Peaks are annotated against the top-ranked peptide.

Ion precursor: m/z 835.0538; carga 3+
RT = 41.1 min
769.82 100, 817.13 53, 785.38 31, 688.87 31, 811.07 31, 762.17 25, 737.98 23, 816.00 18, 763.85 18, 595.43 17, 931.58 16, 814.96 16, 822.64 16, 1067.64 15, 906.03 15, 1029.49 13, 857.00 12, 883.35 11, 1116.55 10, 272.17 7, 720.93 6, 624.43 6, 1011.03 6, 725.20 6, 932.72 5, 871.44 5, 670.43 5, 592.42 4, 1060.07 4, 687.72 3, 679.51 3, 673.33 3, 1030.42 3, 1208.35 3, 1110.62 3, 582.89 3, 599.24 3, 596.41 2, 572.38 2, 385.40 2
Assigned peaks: 272.17 is y2 +PR, 385.40 is y3 +L, 595.43 is y5 +PL, 1029.49 is y9, 811.07 is y14++, 883.35 is b6, 1208.35 is b9 +PLD, 673.33 is b10++ +H, 737.98 is b11++ +E, 871.44 is b14++ +PAV, 1116.55 is b18++, 931.58 is y9-H3PO4, 599.24 is y11-H3PO4++, 670.43 is b5-H3PO4, 785.38 is b6-H3PO4, 1110.62 is b9-H3PO4, 624.43 is b10-H3PO4++, 688.87 is b11-H3PO4++, 822.64 is b14-H3PO4++, 906.03 is b15-H3PO4++, 1011.03 is b17-H3PO4++, 1067.64 is b18-H3PO4++, 596.41 is y5 iso1, 932.72 is y9-H3PO4 iso1, 1030.42 is y9 iso1
Possible peptides: {"(tmt)-GQGES(ph)DPLDHEPAVS(ph)PLLPR": "99%"}
Formula: C99[13C]4H166N27[15N]O40P2; Precursor mass error: -0.0 ppm; Bond coverage: 8 of 19; From protein: Tyrosine-protein kinase ABL1 (ABL1, P00519); Species: Homo sapiens; Measured neutral mass: 2502.140 Da; Residues whose order the peaks leave open: G1-D6, P7-D9, P12-V14, P16-L17, P19-R20

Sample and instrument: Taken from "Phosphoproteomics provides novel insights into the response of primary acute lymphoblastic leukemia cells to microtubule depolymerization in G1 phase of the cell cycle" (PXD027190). Organism(s): Homo sapiens. The sample: strain: ALL-5 primary acute lymphoblastic leukemia cells; material: cells (G1 phase, elutriated); health: acute lymphoblastic leukemia; medium: Iscove's Modified Dulbecco's Medium with supplements; extract: phosphopeptide enriched (TiO2 and Fe-NTA). Proteolytic enzyme: trypsin. Measurements were performed with Orbitrap Fusion Lumos as the instrument. Low-resolution MS/MS; allow 0.5 m/z on fragment masses.